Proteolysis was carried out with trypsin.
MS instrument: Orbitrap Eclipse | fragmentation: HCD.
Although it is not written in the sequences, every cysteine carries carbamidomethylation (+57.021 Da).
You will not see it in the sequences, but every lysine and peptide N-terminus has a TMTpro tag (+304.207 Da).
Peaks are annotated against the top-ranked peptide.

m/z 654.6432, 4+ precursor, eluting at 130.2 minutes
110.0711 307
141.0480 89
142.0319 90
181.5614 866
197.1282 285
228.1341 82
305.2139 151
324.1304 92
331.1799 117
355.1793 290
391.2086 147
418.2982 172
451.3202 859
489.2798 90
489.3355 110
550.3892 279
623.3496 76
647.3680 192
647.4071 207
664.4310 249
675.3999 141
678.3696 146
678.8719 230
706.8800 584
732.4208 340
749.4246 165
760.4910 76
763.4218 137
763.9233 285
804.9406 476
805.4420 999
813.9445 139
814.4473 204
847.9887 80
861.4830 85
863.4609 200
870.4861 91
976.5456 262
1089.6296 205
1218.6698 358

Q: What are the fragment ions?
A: 451.32 y1 +K, 550.39 y2 +V, 664.43 y3 +N, 418.30 b1 +I, 489.34 b2 +A, 732.42 b4 +QD, 863.46 b5 +M, 976.55 b6 +L, 1089.63 b7 +L, 1218.67 b8 +E, 678.37 b9^2 +H, 706.88 b10^2 +G, 763.42 b11^2 +I, 813.94 b12^2 +T, 870.49 b13^2 +L, 647.41 y3-17, 760.49 y4-17, 804.94 b12-18^2, 861.48 b13-18^2, 228.13 int. IN, 324.13 int. EHG, 110.07 imm. H, 305.21 whole tag, 678.87 b9^2 13C, 814.45 b12^2 13C

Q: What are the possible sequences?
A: IAQDMLLEHGITLVINVK - confident

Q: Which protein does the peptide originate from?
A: 1-phosphatidylinositol 3-phosphate 5-kinase (PIKFYVE, Q9Y2I7), residues 759 to 776.

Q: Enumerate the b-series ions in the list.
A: b1, b2, b4, b5, b6, b7, b8, b9, b10, b11, b12 and b13.